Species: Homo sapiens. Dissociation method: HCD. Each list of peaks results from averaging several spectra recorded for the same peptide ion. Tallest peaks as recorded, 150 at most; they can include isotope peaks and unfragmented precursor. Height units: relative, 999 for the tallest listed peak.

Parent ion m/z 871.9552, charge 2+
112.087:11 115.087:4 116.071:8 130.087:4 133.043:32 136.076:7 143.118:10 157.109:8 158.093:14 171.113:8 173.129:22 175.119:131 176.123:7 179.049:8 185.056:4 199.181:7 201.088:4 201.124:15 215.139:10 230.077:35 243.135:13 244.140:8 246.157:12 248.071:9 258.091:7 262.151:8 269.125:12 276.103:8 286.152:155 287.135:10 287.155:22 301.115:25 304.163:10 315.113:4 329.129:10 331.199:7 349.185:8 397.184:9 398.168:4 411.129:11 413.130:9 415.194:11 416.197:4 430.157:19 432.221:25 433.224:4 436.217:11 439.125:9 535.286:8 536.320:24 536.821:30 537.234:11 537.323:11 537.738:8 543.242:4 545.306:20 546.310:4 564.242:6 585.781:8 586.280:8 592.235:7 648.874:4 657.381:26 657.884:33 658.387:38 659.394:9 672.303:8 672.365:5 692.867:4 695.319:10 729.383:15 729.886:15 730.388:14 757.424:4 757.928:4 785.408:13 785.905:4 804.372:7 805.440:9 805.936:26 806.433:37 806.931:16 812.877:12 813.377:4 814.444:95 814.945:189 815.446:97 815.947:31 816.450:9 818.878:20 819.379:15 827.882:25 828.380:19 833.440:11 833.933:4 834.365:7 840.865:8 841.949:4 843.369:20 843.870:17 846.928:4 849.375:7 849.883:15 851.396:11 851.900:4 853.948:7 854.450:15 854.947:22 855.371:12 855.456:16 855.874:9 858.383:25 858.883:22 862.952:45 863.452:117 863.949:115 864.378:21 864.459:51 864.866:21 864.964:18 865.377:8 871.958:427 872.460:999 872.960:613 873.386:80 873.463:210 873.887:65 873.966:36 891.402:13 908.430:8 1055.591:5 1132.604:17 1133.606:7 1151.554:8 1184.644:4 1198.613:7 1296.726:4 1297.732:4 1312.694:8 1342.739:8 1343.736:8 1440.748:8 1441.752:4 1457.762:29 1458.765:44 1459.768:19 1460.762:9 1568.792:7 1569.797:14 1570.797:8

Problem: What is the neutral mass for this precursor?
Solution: The m/z less the proton mass (1.00728), all multiplied by 2, is 1741.896 Da.

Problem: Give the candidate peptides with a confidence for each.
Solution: ERDNAELEKLIQER
Chance of being right: 99%

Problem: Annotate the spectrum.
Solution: precursor^2+ at 871.958; b2 at 286.152; y1 at 175.119; precursor-17^2+ at 863.452; precursor-17^2+ isotope at 863.949; precursor-17^2+ 2nd isotope at 864.459; precursor-18^2+ at 862.952; y12 isotope at 1458.765; y5 at 658.387; y12 at 1457.762; int(DNA) at 301.115; y3 at 432.221; b2 isotope at 287.155; y4 at 545.306; y12 2nd isotope at 1459.768; int(DNAE) at 430.157; precursor-17^2+ 3rd isotope at 864.964; y12^2+ isotope at 729.886; y12^2+ at 729.383; y12^2+ 2nd isotope at 730.388; y1-17 at 158.093; b2-17 at 269.125; immonium R-17 at 112.087; y3-17 at 415.194; y2 at 304.163; y2-17 at 287.135; y5 isotope at 659.394; y12 3rd isotope at 1460.762; y12-17 at 1440.748; y11 at 1342.739; y1-18 at 157.109; y11 isotope at 1343.736; b13 at 1568.792; b10 at 1198.613; y1 isotope at 176.123; y12-17 isotope at 1441.752; y3-17 isotope at 416.197; y3 isotope at 433.224; y4 isotope at 546.310

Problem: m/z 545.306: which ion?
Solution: The ion y4 gives the peak at m/z 545.306; it corresponds to the last 4 residues (IQER), charge 1+.

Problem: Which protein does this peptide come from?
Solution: Keratin, type I cuticular Ha4 (KRT34, O76011), residues 78 to 91.

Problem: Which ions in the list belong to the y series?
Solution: y1, y2, y3, y4, y5, y11 and y12.